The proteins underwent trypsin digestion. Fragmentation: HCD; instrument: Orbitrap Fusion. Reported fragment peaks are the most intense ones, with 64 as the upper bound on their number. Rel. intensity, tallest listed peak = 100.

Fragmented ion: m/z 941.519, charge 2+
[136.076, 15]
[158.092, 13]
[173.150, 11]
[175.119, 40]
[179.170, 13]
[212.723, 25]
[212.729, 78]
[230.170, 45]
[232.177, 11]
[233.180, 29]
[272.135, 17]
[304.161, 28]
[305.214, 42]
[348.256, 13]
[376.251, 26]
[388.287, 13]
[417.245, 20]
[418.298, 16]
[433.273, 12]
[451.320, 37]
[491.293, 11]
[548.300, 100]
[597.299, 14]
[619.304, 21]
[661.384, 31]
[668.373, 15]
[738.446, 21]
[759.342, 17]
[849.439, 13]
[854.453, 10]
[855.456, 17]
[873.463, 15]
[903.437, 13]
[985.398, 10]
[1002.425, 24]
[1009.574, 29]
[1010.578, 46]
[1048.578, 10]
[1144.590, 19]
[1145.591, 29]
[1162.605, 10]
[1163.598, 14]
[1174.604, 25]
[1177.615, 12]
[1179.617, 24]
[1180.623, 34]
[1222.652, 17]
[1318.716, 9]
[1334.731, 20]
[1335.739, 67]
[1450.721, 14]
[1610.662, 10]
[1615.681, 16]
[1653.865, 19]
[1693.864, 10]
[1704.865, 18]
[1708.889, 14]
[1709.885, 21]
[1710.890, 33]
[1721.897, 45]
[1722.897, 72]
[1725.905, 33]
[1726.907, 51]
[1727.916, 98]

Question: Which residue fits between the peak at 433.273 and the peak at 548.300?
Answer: With a residue mass of 115.027, aspartate (D) matches the gap of 115.027.

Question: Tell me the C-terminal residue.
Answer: Lysine [K].

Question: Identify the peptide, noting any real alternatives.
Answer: [TMTpro]-AGDLPDRDTWK[TMTpro]
Posterior probability: 99%

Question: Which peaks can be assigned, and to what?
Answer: [(548.300, "b3"), (305.214, "cleaved tag"), (451.320, "y1"), (661.384, "b4"), (1009.574, "y5"), (376.251, "b1"), (738.446, "y3"), (1334.731, "y8"), (1144.590, "b8"), (855.456, "b6-H2O"), (873.463, "b6"), (348.256, "a1"), (433.273, "b2")]

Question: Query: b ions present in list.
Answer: b1, b2, b3, b4, b6 and b8.

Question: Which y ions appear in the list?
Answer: y1, y3, y5 and y8.

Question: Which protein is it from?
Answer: Sodium- and chloride-dependent GABA transporter 1 (Slc6a1, P23978), residues 38 to 48.

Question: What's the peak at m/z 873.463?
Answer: m/z 873.463: b6, the first 6 residues (AGDLPD), charge 1+.